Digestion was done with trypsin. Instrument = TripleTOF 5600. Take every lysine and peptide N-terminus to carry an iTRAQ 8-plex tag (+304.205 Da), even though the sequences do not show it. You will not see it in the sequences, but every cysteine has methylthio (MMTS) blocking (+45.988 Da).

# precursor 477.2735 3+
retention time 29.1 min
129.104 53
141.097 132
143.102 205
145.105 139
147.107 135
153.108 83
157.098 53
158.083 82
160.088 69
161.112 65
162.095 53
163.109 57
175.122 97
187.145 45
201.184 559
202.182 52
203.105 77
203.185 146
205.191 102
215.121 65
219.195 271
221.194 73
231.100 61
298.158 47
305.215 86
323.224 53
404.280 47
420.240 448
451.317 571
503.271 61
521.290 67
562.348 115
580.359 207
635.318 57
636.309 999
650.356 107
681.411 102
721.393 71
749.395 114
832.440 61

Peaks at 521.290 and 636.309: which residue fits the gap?
It works out to 115.019, which fits aspartate (D) (residue mass 115.027).

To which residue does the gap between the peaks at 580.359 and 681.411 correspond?
The spacing of 101.052 matches threonine (T), whose residue mass is 101.048.

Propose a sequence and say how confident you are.
DTDLTEK [near certain]

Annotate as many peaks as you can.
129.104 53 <?>
141.097 132 <?>
143.102 205 <?>
145.105 139 <?>
147.107 135 <?>
153.108 83 <?>
157.098 53 <?>
158.083 82 <?>
160.088 69 <?>
161.112 65 <?>
162.095 53 <?>
163.109 57 <?>
175.122 97 <?>
187.145 45 <?>
201.184 559 <?>
202.182 52 <?>
203.105 77 <?>
203.185 146 <?>
205.191 102 <?>
215.121 65 <?>
219.195 271 <?>
221.194 73 <?>
231.100 61 <?>
298.158 47 <?>
305.215 86 <?>
323.224 53 <?>
404.280 47 <?>
420.240 448 <b(1)>
451.317 571 <y(1)>
503.271 61 <b(2)-H2O>
521.290 67 <b(2)>
562.348 115 <y(2)-H2O>
580.359 207 <y(2)>
635.318 57 <?>
636.309 999 <b(3)>
650.356 107 <?>
681.411 102 <y(3)>
721.393 71 <?>
749.395 114 <b(4)>
832.440 61 <b(5)-H2O>

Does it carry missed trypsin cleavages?
Zero.

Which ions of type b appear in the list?
b1, b2, b3 and b4.